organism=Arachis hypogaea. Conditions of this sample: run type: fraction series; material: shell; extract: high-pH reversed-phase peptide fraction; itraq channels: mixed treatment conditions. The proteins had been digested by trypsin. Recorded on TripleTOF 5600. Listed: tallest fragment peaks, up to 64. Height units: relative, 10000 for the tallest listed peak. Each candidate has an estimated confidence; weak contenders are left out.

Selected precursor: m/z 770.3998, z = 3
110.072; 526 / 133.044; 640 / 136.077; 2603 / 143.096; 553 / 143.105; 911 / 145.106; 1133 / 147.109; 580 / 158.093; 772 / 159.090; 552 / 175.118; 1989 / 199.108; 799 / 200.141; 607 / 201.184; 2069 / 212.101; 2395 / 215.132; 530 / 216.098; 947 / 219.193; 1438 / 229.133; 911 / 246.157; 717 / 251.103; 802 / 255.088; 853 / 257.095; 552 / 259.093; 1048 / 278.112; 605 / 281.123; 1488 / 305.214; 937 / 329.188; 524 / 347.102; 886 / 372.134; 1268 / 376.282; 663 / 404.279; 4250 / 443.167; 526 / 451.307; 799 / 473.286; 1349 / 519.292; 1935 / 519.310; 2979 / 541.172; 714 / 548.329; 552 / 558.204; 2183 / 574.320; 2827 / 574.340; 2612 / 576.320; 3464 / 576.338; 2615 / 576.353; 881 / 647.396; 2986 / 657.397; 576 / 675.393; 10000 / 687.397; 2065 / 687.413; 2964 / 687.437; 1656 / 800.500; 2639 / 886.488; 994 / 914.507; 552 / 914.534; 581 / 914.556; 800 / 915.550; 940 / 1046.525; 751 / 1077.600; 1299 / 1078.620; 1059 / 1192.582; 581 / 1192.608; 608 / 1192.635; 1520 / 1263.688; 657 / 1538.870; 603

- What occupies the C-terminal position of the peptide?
  Arginine [R].

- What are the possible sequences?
  (itraq8)-VN(deam)GVPNC(cam)ADYNLLTNIAR - confident, 99%

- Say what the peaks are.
  * 133.044 = immonium C(cam)
* 136.077 = immonium Y
* 158.093 = y1-NH3
* 175.118 = y1
* 216.098 = TN internal
* 229.133 = y2-NH3
* 246.157 = y2
* 278.112 = YN internal
* 305.214 = intact tag
* 347.102 = C(cam)AD internal
* 372.134 = PNC(cam) internal
* 376.282 = a1
* 404.279 = b1
* 473.286 = y4
* 519.310 = b2
* 548.329 = a3
* 574.340 = y5
* 576.338 = b3
* 657.397 = b4-H2O
* 675.393 = b4
* 687.413 = y6
* 800.500 = y7
* 886.488 = b6
* 914.534 = y8
* 1046.525 = b7
* 1077.600 = y9
* 1192.635 = y10
* 1263.688 = y11

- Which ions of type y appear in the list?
  y1, y2, y4, y5, y6, y7, y8, y9, y10 and y11.

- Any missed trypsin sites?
  No.

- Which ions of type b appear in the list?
  b1, b2, b3, b4, b6 and b7.

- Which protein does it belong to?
  Fibronectin type III-like domain-containing protein (Ahy_A07g033557, A0A445C9U1), residues 271 to 288 (shared; other genes: 1).